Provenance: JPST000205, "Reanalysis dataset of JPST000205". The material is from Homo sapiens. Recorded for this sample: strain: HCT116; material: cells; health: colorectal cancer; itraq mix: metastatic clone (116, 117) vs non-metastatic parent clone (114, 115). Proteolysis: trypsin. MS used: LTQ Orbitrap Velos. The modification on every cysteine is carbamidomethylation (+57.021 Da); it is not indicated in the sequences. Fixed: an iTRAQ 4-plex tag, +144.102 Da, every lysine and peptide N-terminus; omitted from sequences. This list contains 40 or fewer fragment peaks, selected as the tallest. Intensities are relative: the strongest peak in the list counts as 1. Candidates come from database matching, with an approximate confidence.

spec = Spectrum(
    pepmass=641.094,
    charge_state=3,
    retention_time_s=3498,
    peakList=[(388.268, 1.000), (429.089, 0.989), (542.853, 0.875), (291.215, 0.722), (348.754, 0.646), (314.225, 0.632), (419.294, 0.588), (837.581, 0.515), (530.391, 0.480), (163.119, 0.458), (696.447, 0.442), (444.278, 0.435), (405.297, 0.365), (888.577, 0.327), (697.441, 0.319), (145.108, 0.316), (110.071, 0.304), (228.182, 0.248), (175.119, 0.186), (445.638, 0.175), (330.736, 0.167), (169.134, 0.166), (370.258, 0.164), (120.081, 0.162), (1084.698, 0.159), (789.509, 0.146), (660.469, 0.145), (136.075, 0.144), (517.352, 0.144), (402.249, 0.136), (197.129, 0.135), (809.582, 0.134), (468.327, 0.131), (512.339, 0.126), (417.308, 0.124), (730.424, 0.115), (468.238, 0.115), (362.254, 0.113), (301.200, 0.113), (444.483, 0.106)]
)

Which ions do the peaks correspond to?
291.215: y1 +K, 388.268: y2 +P, 660.469: y3 +K, 330.736: y3^2, 789.509: y4 +E, 888.577: y5 +V, 1084.698: y7 +PV, 542.853: y7^2, 696.447: y10^2 +PPL, 417.308: b1 +K, 530.391: b2 +L, 314.225: b3^2 +P, 837.581: b5 +PL, 419.294: b5^2, 517.352: b7^2 +PV, 370.258: y2-H2O, 809.582: a5, 169.134: internal PV-CO, 197.129: internal PV, 402.249: internal EK, 697.441: internal PVVEK, 145.108: intact tag

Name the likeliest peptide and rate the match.
1) KLPPLPVVEKPK (firm, 99%)

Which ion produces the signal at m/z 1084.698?
mz=1084.698; ion=y7; description=the last 7 residues (PVVEKPK), charge 1+

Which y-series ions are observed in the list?
y1, y2, y3, y4, y5, y7 and y10.

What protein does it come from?
Double-stranded RNA-binding protein Staufen homolog 2 (STAU2, Q9NUL3), residues 274 to 285.

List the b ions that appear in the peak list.
b1, b2, b3, b5 and b7.